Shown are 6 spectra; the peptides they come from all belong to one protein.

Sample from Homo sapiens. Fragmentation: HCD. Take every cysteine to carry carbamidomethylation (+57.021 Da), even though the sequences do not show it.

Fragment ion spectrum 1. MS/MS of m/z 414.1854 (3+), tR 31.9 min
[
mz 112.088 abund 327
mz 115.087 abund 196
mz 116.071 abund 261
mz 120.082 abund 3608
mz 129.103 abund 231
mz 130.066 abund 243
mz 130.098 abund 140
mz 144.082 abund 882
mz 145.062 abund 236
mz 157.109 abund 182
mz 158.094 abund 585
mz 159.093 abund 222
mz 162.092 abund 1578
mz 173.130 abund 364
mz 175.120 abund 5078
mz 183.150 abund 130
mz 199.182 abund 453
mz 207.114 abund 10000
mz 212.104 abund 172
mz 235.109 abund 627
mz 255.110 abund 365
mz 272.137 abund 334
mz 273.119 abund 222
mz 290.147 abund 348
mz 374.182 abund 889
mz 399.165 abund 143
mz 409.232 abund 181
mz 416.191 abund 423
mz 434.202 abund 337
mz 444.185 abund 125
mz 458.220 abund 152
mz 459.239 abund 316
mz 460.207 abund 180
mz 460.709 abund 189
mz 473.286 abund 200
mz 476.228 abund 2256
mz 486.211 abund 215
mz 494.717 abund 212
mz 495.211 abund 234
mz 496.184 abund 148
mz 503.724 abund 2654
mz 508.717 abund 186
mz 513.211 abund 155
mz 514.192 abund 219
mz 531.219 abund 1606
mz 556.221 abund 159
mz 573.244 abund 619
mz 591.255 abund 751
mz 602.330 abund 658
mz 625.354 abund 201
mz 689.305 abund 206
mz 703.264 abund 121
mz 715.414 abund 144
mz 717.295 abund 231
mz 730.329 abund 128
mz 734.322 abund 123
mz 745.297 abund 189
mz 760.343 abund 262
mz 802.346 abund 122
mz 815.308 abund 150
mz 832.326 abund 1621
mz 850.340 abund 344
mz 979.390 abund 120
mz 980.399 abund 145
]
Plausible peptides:
  SFSGDRDWDR (near certain)
Peak assignments:
112.088 → imm(R-NH3)
120.082 → imm(F)
145.062 → SG internal
157.109 → y1-H2O
158.094 → y1-NH3
159.093 → imm(W)
175.120 → y1
207.114 → a2
235.109 → b2
272.137 → y2-H2O
273.119 → y2-NH3
290.147 → y2
374.182 → y5++
416.191 → SGDR internal
444.185 → GDRD internal
458.220 → y3-H2O
460.207 → y7++
460.709 → y7++ iso1
476.228 → y3
494.717 → y8-H2O++
495.211 → y8-NH3++
503.724 → y8++
573.244 → y4-H2O
591.255 → y4
730.329 → y5-NH3

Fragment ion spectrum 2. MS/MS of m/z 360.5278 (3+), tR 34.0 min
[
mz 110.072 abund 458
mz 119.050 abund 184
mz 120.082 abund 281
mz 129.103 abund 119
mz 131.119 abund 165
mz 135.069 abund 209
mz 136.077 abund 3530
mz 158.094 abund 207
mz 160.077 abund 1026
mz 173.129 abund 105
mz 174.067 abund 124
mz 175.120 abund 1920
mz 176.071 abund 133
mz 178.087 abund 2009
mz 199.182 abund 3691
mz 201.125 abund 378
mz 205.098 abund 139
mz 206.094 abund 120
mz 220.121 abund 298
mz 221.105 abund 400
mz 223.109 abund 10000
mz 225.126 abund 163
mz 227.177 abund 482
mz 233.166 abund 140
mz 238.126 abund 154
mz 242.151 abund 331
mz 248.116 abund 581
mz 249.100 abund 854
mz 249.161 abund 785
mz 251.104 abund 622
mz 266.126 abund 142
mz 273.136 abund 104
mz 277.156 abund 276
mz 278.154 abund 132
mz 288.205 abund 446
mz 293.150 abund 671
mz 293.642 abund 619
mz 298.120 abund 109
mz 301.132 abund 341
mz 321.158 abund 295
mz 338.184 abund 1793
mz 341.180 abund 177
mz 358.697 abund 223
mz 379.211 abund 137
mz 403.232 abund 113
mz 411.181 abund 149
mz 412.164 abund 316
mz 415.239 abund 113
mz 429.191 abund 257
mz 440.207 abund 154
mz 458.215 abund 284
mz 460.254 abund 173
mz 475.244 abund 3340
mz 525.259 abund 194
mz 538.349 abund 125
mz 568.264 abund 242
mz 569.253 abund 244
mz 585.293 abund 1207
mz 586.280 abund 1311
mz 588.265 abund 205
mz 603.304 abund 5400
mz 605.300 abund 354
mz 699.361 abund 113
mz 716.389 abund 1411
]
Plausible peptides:
  SYLIQHYR (near certain)
Peak assignments:
110.072 → imm(H)
136.077 → imm(Y)
158.094 → y1-NH3
175.120 → y1
199.182 → LI-CO internal
223.109 → a2
227.177 → LI internal
238.126 → y3++
242.151 → IQ internal
249.161 → YL-CO internal
251.104 → b2
266.126 → QH internal
273.136 → HY-CO internal
277.156 → YL internal
293.642 → y4-NH3++
301.132 → HY internal
321.158 → y2-NH3
338.184 → y2
358.697 → y5++
379.211 → IQH internal
415.239 → y6++
429.191 → QHY internal
458.215 → y3-NH3
475.244 → y3
585.293 → y4-H2O
586.280 → y4-NH3
603.304 → y4
699.361 → y5-NH3
716.389 → y5

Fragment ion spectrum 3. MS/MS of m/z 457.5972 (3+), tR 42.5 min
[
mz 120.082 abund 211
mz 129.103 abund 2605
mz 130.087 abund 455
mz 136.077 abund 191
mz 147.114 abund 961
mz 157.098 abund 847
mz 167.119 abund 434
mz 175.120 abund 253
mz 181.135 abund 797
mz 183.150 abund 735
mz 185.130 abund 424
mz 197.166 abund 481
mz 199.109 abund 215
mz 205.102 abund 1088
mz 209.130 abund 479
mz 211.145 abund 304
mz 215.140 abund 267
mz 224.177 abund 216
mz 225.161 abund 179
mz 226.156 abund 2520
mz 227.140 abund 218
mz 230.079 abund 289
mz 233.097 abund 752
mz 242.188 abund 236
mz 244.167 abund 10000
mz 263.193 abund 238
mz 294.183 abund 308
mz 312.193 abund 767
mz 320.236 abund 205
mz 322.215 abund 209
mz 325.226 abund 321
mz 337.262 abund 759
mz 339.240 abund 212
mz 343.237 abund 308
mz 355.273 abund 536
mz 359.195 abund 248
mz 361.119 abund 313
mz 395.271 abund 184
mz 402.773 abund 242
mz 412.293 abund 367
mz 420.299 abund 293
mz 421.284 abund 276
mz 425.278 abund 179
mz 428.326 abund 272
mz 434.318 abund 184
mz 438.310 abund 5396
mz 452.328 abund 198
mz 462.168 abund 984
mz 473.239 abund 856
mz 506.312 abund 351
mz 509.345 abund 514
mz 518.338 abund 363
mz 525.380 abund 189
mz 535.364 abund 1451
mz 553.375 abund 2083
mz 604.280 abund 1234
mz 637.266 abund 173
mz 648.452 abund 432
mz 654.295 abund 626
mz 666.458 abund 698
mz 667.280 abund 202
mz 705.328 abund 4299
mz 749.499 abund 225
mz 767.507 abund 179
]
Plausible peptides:
  KLLTPITMNDPK (near certain)
Peak assignments:
129.103 → y1-H2O
130.087 → y1-NH3
147.114 → y1
183.150 → PI-CO internal
199.109 → TP internal
205.102 → TM-CO internal
211.145 → PI internal
215.140 → LT internal
224.177 → b2-H2O
225.161 → b2-NH3
226.156 → y2-H2O
227.140 → y2-NH3
230.079 → ND internal
233.097 → TM internal
242.188 → b2
244.167 → y2
294.183 → LTP-H2O internal
312.193 → LTP internal
337.262 → b3-H2O
355.273 → b3
359.195 → y3
361.119 → MND internal
425.278 → LLTP internal
438.310 → b4-H2O
462.168 → TMND internal
473.239 → y4
525.380 → a5
535.364 → b5-H2O
553.375 → b5
604.280 → y5
648.452 → b6-H2O
666.458 → b6
705.328 → y6
749.499 → b7-H2O
767.507 → b7

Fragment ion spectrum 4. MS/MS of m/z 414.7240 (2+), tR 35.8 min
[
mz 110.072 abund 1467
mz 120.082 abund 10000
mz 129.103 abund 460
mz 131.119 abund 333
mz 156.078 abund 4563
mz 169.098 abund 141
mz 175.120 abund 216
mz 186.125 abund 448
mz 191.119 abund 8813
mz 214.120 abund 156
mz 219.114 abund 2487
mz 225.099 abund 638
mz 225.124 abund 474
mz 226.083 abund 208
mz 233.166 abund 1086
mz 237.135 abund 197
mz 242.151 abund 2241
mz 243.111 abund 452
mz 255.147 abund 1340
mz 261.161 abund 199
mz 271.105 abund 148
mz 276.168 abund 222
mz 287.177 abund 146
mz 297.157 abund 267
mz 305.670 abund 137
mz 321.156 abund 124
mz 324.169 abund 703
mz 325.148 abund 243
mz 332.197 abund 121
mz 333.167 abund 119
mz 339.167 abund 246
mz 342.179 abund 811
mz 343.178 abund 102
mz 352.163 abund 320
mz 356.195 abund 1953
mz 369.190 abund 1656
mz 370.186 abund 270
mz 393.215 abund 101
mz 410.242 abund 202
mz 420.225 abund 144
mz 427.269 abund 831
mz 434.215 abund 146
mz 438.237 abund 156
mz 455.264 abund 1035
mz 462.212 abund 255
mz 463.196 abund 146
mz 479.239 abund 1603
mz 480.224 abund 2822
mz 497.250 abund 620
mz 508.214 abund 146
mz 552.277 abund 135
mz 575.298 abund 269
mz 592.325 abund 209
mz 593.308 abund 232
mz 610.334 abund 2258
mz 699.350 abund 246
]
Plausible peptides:
  AFLQNVH (near certain)
Peak assignments:
110.072 → imm(H)
120.082 → imm(F)
156.078 → y1
186.125 → NV-CO internal
191.119 → a2
214.120 → NV internal
219.114 → b2
233.166 → FL-CO internal
237.135 → y2-H2O
242.151 → LQ internal
243.111 → QN internal
255.147 → y2
261.161 → FL internal
297.157 → y5-NH3++
305.670 → y5++
332.197 → b3
342.179 → QNV internal
352.163 → y3-NH3
356.195 → LQN internal
369.190 → y3
455.264 → LQNV internal
479.239 → y4-H2O
480.224 → y4-NH3
497.250 → y4
593.308 → y5-NH3
610.334 → y5

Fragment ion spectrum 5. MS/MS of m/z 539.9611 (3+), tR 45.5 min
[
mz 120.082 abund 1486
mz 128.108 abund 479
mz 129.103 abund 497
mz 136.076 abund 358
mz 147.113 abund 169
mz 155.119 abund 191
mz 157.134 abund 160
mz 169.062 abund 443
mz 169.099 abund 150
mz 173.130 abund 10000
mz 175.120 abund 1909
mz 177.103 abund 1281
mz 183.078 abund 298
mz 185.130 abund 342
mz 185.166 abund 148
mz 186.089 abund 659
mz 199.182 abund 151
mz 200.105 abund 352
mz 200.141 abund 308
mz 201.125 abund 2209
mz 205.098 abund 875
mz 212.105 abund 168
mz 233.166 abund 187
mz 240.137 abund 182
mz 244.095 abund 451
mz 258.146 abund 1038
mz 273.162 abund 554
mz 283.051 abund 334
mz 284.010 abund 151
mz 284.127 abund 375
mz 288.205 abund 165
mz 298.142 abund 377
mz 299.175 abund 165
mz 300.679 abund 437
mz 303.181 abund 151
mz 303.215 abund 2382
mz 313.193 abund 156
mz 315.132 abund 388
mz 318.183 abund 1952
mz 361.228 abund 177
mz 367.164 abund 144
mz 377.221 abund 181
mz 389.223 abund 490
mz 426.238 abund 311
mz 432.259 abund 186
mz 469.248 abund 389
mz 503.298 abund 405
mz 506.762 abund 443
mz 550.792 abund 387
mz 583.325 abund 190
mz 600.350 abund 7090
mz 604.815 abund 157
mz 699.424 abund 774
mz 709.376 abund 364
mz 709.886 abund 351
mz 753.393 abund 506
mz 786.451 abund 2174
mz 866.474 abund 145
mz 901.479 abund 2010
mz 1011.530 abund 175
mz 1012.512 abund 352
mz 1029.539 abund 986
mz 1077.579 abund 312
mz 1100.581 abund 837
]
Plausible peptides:
  SLGFLAQDSVPAEKR (near certain)
Peak assignments:
120.082 → imm(F)
157.134 → LA-CO internal
169.099 → PA internal
173.130 → a2
175.120 → y1
177.103 → GF-CO internal
185.130 → LA internal
200.105 → AQ internal
201.125 → b2
205.098 → GF internal
240.137 → b3-H2O
244.095 → QD internal
258.146 → b3
298.142 → PAE internal
300.679 → y5++
303.215 → y2
315.132 → AQD internal
318.183 → LGF internal
389.223 → GFLA internal
426.238 → PAEK internal
432.259 → y3
503.298 → y4
506.762 → y9-NH3++
550.792 → y10++
583.325 → y5-NH3
600.350 → y5
699.424 → y6
709.376 → y13++
786.451 → y7
901.479 → y8
1011.530 → y9-H2O
1012.512 → y9-NH3
1029.539 → y9
1100.581 → y10

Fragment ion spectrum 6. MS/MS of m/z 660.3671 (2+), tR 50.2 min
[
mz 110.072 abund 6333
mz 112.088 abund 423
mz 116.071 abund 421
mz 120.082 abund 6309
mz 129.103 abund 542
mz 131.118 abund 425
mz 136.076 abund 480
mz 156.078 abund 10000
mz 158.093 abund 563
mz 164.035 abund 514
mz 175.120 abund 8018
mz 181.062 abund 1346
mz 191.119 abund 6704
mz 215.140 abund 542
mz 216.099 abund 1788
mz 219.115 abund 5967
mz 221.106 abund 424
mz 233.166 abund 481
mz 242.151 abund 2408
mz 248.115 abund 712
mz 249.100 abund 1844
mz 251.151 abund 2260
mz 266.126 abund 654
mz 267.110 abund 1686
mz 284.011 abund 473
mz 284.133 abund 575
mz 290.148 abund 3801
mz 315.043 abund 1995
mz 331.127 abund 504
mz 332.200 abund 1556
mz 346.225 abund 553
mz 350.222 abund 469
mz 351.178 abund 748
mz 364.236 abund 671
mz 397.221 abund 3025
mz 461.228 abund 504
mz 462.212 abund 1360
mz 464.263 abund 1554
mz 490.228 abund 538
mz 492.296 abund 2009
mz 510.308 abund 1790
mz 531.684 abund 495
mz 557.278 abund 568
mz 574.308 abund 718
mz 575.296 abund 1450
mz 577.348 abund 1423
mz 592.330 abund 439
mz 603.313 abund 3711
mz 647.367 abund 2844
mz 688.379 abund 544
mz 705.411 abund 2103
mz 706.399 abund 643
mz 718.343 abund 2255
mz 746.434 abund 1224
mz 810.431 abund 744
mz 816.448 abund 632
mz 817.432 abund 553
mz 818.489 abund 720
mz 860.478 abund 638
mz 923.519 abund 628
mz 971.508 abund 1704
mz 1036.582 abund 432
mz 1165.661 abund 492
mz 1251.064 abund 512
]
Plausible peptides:
  AFLQNVHLLQH (near certain)
Peak assignments:
110.072 → imm(H)
120.082 → imm(F)
156.078 → y1
191.119 → a2
219.115 → b2
242.151 → LQ internal
251.151 → HL internal
266.126 → y2-H2O
267.110 → y2-NH3
284.133 → y2
332.200 → b3
350.222 → VHL internal
351.178 → NVH internal
364.236 → HLL internal
397.221 → y3
464.263 → NVHL internal
492.296 → y4-H2O
510.308 → y4
557.278 → b5-NH3
574.308 → b5
647.367 → y5
746.434 → y6
810.431 → b7
860.478 → y7
923.519 → b8
971.508 → y8-NH3

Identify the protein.
Zinc finger imprinted 2 (ZIM2, Q9NZV7).

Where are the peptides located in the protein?
SFSGDRDWDR (33-42), SLGFLAQDSVPAEKR (131-145), KLLTPITMNDPK (264-275), AFLQNVH (420-426), AFLQNVHLLQH (420-430), SYLIQHYR (479-486).

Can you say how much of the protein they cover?
Coverage = 56/527 residues = 11%.